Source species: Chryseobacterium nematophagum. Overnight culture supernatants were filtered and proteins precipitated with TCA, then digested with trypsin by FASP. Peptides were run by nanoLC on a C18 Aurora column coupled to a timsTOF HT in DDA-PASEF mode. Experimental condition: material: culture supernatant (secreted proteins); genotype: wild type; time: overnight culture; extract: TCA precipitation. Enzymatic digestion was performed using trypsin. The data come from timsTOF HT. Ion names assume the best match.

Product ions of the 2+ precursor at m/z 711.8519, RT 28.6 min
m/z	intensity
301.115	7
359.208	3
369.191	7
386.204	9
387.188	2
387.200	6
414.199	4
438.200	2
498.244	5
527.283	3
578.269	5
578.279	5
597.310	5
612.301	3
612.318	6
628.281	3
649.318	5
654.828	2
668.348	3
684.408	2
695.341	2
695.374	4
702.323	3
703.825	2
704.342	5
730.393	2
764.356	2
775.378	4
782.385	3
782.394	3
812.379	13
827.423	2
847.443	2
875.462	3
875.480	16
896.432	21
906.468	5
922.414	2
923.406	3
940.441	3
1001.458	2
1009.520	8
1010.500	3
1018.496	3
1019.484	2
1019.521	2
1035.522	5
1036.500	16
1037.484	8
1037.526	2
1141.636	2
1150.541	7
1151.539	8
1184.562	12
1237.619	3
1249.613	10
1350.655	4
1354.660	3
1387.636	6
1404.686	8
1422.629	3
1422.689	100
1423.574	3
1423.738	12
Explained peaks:
mz,ion
498.244,y(4)
597.310,y(5) +V
668.348,y(6) +A
782.394,y(7) +N
896.432,y(8) +N
1009.520,y(9) +I
1237.619,y(11) +DI
654.828,y(12)++ +A
301.115,b(3) +NAD
414.199,b(4) +I
527.283,b(5) +I
386.204,a(4)
Leading candidate: NADIINNAVDAHR, 90%
Modifications: none
Bonds covered: 9 of 12
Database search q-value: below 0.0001
From protein: S-adenosylmethionine:tRNA ribosyltransferase-isomerase (queA, A0A3M7LDS9)
Species: Chryseobacterium nematophagum
Stretches of unproven order: D10-R13